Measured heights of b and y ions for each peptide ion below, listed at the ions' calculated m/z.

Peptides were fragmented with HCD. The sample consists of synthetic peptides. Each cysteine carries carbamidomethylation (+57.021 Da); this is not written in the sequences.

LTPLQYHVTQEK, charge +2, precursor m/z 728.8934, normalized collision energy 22
147.113  0.01 y1; 215.139  0.04 b2; 276.155  0.01 y2; 404.214  0.01 y3; 425.276  0.01 b4; 505.262  0.03 y4
516.759  0.01 y8++; 604.330  0.02 y5; 621.828  1.00 y10++; 672.351  0.06 y11++; 716.398  0.01 b6; 741.389  0.03 y6
853.457  0.01 b7; 904.452  0.04 y7; 952.525  0.02 b8; 1032.511  0.03 y8; 1053.573  0.01 b9; 1145.595  0.01 y9
1242.648  0.07 y10; 1310.674  0.01 b11

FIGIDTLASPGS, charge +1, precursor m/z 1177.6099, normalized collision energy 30
163.071  0.02 y2; 260.124  1.00 y3; 261.160  0.52 b2; 318.181  0.69 b3; 347.156  0.55 y4; 418.193  0.02 y5
431.265  0.25 b4; 531.277  0.05 y6; 546.292  0.37 b5; 632.325  0.05 y7; 647.340  0.77 b6; 760.424  0.24 b7
831.461  0.19 b8; 918.493  0.15 b9; 1015.546  0.03 b10; 1072.567  0.02 b11

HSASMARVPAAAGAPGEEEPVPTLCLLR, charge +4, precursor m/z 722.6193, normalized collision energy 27
175.119  0.04 y1; 225.098  0.05 b2; 426.884  0.02 b14+++; 436.755  0.65 y7++; 504.756  0.03 b10++; 514.208  0.05 b5
521.256  0.03 b17+++; 534.815  0.17 y9++; 540.274  0.05 b11++; 561.318  0.04 y4; 575.793  0.05 b12++; 599.337  0.04 y10++
604.304  0.18 b13++; 639.822  1.00 b14++; 674.402  0.04 y5; 688.349  0.04 b15++; 716.859  0.10 b16++; 741.346  0.02 b7
768.411  0.03 y22+++; 775.449  0.05 y6; 781.381  0.29 b17++; 805.416  0.04 y14++; 840.414  0.06 b8; 845.902  0.27 b18++
872.502  0.97 y7; 910.423  0.59 b19++; 971.571  0.05 y8; 1008.484  0.10 b21++; 1008.504  0.10 b10; 1068.623  0.39 y9
1079.542  0.02 b11; 1150.579  0.02 b12; 1197.666  0.03 y10; 1278.637  0.12 b14

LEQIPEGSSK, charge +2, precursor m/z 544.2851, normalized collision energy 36
147.113  0.06 y1; 234.145  0.05 y2; 243.134  0.22 b2; 302.650  0.08 y6++; 321.177  0.04 y3; 371.193  0.21 b3
378.198  0.19 y4; 423.222  0.01 y8++; 507.241  0.06 y5; 604.294  1.00 y6; 717.378  0.14 y7; 845.436  0.05 y8
941.457  0.01 b9; 974.479  0.04 y9

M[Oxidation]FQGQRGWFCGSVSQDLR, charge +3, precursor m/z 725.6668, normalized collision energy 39
175.119  0.60 y1; 288.203  1.00 y2; 295.111  0.08 b2; 423.170  0.10 b3; 618.321  0.28 y5; 717.389  0.17 y6
804.421  0.11 y7; 861.442  0.35 y8; 876.915  0.19 y15++; 940.945  0.08 y16++; 1021.473  0.18 y9; 1168.542  0.11 y10

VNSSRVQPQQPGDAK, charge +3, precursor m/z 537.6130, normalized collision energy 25
147.113  0.01 y1; 214.119  0.17 b2; 218.150  0.10 y2; 244.129  0.02 y5++; 272.646  0.01 b5++; 301.151  0.02 b3
322.180  0.02 b6++; 333.177  0.01 y3; 386.209  0.09 b7++; 390.198  0.01 y4; 420.714  0.22 y8++; 434.735  0.03 b8++
484.743  0.02 y9++; 487.251  0.27 y5; 498.765  0.05 b9++; 544.284  0.01 b5; 562.794  0.05 b10++; 612.328  0.02 y11++
615.310  0.07 y6; 643.352  0.04 b6; 655.844  0.09 y12++; 697.345  0.01 b13++; 699.360  1.00 y13++; 732.863  0.01 b14++
743.368  0.02 y7; 756.382  0.76 y14++; 771.411  0.19 b7; 840.421  0.23 y8; 996.522  0.02 b9; 1124.581  0.01 b10

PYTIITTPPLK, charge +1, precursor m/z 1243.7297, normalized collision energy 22
454.302  1.00 y4; 475.255  0.04 b4; 555.350  0.13 y5; 588.339  0.07 b5; 656.398  0.10 y6; 689.387  0.06 b6
769.482  0.04 y7; 790.435  0.17 b7; 1097.624  0.03 b10

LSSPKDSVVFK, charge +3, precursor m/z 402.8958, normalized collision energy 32
147.113  1.00 y1; 197.128  0.11 y3++; 201.123  0.42 b2; 294.181  0.67 y2; 393.250  0.23 y3; 460.266  0.74 y8++
503.782  0.21 y9++; 547.298  0.37 y10++; 579.350  0.10 y5; 694.377  0.40 y6; 822.472  0.26 y7; 919.525  0.14 y8

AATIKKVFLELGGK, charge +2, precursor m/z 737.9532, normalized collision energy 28
143.081  0.09 b2; 147.113  0.16 y1; 204.134  0.23 y2; 244.129  0.78 b3; 261.156  0.58 y3; 357.213  0.24 b4
374.240  0.53 y4; 485.308  0.04 b5; 495.803  0.03 y9++; 503.282  0.23 y5; 551.337  0.04 b10++; 559.850  0.38 y10++
607.879  0.03 b11++; 613.403  0.25 b6; 616.392  0.34 y11++; 636.390  0.03 b12++; 664.900  0.06 b13++; 666.916  0.51 y12++
702.435  0.16 y13++; 712.472  0.28 b7; 763.435  0.50 y7; 859.540  0.15 b8; 862.503  0.64 y8; 972.624  0.17 b9
990.598  1.00 y9; 1101.667  0.20 b10; 1118.693  0.63 y10; 1214.751  0.12 b11; 1231.777  0.08 y11; 1271.772  0.08 b12
1328.794  0.05 b13; 1332.825  0.03 y12